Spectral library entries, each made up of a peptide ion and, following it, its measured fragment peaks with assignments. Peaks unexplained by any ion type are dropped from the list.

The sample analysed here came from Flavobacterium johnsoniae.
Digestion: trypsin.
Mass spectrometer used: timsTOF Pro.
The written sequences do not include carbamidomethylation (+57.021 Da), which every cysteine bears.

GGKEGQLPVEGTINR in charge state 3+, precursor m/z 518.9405
228.132 3 IN internal
243.141 5 b3
315.130 5 EGQ internal
327.171 5 b7-17(2+)
354.176 3 b4-18
411.200 8 b5-18
503.294 10 y4
557.269 73 b6
560.317 85 y5
652.346 9 b7-18
670.352 73 b7
689.358 100 y6
770.420 11 y7-18
788.425 60 y7
866.469 4 b9
867.480 15 y8-18
885.484 67 y8
978.486 7 b10-17
1052.535 4 b11
ID confidence: fairly confident

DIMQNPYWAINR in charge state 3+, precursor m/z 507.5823
229.118 2 b2
258.123 1 WA internal
272.132 5 y2-17
360.156 4 b3
374.147 12 MQN internal
385.224 2 y3-17
402.245 19 y3
460.248 5 y7(2+)
473.284 58 y4
488.219 7 b4
572.789 3 y9-17(2+)
574.264 3 a5
585.234 7 b5-17
602.262 23 b5
642.331 5 y5-17
659.361 100 y5
681.293 1 b6-18
682.293 6 b6-17
699.310 6 b6
822.419 17 y6
862.373 2 b7
902.450 1 y7-17
919.480 28 y7
1033.525 10 y8
ID confidence: confident